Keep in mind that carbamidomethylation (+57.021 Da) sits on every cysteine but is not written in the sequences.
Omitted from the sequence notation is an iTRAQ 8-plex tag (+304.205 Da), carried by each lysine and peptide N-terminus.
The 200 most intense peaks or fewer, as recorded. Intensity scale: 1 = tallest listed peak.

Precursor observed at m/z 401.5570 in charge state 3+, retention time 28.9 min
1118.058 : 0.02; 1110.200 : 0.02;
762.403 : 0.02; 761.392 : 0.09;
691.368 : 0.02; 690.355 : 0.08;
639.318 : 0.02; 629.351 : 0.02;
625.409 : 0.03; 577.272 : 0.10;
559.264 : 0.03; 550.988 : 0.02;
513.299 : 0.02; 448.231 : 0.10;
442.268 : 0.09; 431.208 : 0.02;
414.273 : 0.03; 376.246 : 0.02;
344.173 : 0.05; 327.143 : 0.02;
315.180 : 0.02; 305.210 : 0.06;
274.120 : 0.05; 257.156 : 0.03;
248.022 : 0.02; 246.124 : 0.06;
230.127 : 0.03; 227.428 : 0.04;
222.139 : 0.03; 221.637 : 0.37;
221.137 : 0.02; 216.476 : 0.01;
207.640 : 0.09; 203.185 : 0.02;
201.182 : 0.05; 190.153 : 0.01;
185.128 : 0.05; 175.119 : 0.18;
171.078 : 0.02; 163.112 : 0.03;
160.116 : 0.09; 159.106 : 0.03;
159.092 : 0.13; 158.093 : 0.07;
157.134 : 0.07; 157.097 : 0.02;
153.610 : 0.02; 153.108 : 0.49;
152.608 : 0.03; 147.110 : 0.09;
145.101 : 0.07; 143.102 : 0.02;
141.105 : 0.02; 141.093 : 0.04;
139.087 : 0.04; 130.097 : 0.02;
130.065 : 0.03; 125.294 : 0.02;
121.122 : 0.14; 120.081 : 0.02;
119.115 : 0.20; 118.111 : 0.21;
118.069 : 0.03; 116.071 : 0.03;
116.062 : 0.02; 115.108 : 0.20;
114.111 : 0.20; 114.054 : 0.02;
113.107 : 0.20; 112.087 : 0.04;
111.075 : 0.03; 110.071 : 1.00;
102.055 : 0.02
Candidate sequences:
- HALESWR [probable]
Mods: only the fixed ones
Molecular formula: C47[13C]7H83N16[15N]O14
Monoisotopic mass: 1201.6511 Da
Precursor mass error: -1.6 ppm
Matched intensity: 70%
Bond coverage: 5 of 6
Order taken from the database: S5-W6
Labelled peaks: y1 175.119; y3 448.231; y4 577.272; y5 690.355; y6 761.392; b1 442.268; b1^2 221.637; b2 513.299; b2^2 257.156; y1-NH3 158.093; y2-NH3 344.173; y3-NH3 431.208; y4-H2O 559.264; a1 414.273; int(AL-CO) 157.134; int(AL) 185.128; int(SW-CO) 246.124; int(SW) 274.120; imm. E 102.055; imm. H 110.071; imm. R-NH3 112.087; imm. W 159.092; whole tag 305.210; reporter ion 113.107; reporter ion 114.111; reporter ion 115.108; reporter ion 118.111; reporter ion 119.115; reporter ion 121.122; imm. H isotope 111.075; b1^2 isotope 222.139

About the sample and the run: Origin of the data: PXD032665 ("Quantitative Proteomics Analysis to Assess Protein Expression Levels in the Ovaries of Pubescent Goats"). Sampled organism(s): Capra hircus. Digestion was done with trypsin. What were the spectra measured on? Q Exactive HF.